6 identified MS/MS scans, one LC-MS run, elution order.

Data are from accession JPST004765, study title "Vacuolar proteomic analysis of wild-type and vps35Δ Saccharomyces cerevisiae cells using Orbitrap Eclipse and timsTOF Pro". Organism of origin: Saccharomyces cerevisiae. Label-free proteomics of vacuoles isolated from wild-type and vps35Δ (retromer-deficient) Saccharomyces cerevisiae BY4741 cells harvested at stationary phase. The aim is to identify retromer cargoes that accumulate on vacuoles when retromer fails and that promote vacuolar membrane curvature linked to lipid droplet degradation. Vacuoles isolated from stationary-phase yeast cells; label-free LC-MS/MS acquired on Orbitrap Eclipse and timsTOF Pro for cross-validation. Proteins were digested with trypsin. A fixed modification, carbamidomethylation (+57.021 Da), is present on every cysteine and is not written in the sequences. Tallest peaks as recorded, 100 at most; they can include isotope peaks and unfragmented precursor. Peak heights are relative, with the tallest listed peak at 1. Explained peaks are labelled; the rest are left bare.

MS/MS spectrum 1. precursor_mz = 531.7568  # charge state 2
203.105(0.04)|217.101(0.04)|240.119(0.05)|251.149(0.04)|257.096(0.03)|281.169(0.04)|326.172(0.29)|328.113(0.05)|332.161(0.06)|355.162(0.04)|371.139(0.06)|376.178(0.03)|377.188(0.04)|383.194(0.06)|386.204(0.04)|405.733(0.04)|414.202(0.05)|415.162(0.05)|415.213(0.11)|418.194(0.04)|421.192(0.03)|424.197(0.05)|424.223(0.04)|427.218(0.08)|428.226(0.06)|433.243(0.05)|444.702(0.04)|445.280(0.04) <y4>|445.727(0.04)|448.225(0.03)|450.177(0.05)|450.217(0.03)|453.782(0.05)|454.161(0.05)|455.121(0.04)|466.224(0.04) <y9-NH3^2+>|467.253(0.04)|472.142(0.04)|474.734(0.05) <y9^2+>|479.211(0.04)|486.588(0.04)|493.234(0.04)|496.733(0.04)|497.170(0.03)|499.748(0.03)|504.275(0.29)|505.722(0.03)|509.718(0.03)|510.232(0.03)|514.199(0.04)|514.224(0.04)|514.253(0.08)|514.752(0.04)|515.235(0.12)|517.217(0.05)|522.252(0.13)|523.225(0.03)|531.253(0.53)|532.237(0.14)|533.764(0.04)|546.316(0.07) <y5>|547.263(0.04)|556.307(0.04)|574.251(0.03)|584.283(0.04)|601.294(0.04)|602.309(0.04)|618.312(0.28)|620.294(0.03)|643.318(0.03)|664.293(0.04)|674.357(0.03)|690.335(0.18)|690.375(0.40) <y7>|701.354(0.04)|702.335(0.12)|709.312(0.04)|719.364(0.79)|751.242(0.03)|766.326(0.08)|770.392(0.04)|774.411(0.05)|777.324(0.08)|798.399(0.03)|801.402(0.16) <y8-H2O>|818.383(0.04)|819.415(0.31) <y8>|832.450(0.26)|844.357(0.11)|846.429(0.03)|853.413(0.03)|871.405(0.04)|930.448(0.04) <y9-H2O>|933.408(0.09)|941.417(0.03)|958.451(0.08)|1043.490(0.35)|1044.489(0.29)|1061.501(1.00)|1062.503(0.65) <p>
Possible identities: {"NEEGSTNALK": "fairly confident"}
Source protein: Nucleolar protein 13 (NOP13, P53883) | Organism: Saccharomyces cerevisiae | Precursor neutral mass: 1061.499 Da | Stretches of unproven order: G4-S5, N7-K10

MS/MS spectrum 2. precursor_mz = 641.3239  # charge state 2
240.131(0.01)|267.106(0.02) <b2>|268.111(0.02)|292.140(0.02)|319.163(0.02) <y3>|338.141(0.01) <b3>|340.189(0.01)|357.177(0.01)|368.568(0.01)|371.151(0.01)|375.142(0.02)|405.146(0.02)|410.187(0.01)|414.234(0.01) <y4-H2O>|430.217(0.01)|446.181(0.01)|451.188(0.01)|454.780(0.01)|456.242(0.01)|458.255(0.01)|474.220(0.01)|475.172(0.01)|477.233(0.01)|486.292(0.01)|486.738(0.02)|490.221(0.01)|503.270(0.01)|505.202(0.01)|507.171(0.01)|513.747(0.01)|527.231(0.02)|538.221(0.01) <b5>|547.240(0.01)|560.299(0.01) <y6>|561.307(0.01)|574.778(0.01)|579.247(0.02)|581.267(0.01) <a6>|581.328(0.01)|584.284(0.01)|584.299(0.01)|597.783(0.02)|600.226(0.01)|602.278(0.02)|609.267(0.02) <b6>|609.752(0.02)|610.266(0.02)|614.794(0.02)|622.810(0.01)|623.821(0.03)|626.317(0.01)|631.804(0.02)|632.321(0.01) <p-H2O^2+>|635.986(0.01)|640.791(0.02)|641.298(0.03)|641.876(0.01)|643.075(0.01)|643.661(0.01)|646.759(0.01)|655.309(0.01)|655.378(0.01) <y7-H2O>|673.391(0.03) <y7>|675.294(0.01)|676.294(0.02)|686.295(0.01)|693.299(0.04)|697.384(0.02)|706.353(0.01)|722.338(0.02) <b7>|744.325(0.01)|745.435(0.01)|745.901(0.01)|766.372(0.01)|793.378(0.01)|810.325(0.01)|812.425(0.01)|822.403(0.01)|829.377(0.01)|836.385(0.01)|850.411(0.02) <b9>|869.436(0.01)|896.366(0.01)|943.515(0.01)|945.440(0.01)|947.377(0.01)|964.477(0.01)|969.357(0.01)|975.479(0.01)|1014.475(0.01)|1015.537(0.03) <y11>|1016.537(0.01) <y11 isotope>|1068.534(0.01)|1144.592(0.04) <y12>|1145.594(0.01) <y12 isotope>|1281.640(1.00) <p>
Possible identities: {"HEAAEALGALGDK": "fairly confident"}
Source protein: Deoxyhypusine hydroxylase (LIA1, P47120) | Organism: Saccharomyces cerevisiae | Precursor neutral mass: 1280.633 Da | Stretches of unproven order: A4-E5, G8-A9, G11-K13

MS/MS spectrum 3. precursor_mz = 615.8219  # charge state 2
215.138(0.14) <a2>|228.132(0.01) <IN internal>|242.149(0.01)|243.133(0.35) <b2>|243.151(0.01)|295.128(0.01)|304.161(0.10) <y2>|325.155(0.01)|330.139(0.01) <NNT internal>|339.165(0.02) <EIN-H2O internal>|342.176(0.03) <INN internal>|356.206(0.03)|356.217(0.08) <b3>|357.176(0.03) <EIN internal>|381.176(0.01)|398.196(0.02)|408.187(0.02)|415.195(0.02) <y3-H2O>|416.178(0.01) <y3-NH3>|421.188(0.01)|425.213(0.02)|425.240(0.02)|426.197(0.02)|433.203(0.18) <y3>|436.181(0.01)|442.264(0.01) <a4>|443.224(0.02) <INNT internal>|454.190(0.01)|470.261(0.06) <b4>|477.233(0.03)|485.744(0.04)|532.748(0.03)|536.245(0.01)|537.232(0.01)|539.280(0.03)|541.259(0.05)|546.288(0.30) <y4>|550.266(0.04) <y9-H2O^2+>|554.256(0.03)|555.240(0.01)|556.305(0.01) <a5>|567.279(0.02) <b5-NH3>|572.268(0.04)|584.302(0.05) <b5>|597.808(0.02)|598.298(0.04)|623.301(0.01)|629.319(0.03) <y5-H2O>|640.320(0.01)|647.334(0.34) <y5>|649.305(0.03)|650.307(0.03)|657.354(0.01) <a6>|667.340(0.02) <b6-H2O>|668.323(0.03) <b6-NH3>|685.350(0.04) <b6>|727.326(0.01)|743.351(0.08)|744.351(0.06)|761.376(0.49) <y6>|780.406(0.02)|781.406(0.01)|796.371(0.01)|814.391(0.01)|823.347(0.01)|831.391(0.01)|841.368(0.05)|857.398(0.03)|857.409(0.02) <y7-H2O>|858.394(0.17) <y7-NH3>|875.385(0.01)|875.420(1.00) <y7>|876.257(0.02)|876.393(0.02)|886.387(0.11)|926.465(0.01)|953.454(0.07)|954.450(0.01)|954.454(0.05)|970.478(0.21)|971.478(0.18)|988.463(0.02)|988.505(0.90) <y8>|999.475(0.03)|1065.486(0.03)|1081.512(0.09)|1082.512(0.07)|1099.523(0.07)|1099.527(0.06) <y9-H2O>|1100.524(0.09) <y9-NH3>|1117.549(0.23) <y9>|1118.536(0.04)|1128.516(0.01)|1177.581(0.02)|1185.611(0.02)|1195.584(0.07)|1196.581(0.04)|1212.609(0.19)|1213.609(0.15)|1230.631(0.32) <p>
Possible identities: {"IEINNTLEER": "confident"}
Source protein: V-type proton ATPase subunit E (VMA4, P22203) | Organism: Saccharomyces cerevisiae | Precursor neutral mass: 1229.629 Da | Stretches of unproven order: E9-R10

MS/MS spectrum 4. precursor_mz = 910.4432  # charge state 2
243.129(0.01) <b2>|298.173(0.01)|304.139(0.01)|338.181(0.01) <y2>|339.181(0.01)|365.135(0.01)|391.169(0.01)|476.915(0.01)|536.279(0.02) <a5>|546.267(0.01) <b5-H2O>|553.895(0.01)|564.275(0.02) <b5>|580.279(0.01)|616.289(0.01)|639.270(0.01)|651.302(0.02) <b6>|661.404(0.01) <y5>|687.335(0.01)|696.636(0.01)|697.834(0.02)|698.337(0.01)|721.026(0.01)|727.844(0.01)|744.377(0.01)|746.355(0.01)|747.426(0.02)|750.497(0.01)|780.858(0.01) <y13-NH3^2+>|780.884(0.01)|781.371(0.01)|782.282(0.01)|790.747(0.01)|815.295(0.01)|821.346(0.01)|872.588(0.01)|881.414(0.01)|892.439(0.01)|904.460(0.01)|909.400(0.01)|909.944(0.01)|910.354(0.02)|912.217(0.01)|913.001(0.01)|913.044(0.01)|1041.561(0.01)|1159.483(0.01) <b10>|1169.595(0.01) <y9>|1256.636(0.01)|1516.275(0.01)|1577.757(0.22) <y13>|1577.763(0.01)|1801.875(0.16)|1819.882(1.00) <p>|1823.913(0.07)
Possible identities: {"ELPSHSEEYSPLLYR": "fairly confident"}
Source protein: Vacuolar transporter chaperone complex subunit 2 (VTC2, P43585) | Organism: Saccharomyces cerevisiae | Precursor neutral mass: 1818.872 Da | Stretches of unproven order: E1-L2, P3-H5, E7-S10, P11-L13, Y14-R15

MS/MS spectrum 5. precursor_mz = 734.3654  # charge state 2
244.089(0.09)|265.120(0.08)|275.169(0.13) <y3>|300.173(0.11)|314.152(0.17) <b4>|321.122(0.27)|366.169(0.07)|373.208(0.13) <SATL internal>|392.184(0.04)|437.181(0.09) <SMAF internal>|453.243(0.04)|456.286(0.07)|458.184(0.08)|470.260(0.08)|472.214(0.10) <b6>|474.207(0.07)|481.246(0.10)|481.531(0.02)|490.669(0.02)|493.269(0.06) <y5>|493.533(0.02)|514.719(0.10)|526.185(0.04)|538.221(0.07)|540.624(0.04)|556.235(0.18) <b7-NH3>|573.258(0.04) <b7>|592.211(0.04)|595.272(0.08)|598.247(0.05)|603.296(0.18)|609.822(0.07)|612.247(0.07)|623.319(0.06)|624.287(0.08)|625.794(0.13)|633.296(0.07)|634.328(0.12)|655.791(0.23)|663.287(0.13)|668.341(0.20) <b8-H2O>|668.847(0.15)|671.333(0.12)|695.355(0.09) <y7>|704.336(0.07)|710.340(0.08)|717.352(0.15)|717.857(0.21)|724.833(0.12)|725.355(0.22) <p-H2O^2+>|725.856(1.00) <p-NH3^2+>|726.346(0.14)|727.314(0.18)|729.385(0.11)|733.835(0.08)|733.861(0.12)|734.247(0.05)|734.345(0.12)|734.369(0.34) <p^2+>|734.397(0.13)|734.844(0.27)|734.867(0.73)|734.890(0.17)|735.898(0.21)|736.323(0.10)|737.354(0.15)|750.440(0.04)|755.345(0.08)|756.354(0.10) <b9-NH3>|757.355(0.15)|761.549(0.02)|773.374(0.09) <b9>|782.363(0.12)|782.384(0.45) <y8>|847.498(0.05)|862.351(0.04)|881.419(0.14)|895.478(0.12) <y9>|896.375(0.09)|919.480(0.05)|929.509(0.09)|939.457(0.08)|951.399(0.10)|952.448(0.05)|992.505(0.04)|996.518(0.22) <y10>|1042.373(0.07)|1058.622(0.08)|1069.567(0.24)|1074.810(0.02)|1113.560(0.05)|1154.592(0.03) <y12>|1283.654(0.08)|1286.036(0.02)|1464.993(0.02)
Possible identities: {"QGAGSATLSMAFAGAK": "fairly confident"}
Source protein: Malate dehydrogenase, peroxisomal (MDH3, P32419) | Organism: Saccharomyces cerevisiae | Precursor neutral mass: 1466.716 Da | Stretches of unproven order: Q1-G4, S5-A6, M10-A11, F12-A13, G14-K16

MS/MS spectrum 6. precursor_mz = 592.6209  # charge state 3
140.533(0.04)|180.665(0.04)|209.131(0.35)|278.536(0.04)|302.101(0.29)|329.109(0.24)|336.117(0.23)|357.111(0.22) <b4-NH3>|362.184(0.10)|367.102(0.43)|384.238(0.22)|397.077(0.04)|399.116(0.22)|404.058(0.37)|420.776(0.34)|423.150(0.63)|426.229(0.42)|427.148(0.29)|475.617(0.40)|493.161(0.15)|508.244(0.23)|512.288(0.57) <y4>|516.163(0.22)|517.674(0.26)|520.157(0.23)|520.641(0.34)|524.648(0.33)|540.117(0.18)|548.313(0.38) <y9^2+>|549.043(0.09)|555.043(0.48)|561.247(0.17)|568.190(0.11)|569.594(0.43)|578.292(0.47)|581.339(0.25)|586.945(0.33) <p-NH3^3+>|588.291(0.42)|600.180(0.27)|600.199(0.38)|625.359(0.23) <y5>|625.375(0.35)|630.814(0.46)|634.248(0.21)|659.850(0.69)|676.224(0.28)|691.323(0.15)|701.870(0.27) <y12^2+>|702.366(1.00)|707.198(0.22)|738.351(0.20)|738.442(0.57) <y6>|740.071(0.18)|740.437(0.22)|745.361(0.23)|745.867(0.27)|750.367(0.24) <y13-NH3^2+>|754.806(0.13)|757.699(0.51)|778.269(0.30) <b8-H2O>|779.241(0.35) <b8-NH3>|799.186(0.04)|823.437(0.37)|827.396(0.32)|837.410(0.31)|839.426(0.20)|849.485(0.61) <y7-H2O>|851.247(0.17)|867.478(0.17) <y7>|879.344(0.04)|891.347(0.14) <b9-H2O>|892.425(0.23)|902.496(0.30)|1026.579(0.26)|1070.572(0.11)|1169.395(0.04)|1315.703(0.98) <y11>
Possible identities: {"DGSNSGYDLELIEHVK": "fairly confident"}
Source protein: Imidazole glycerol phosphate synthase hisHF (HIS7, P33734) | Organism: Saccharomyces cerevisiae | Precursor neutral mass: 1774.841 Da | Stretches of unproven order: D1-N4, G6-Y7, D8-L9, E13-K16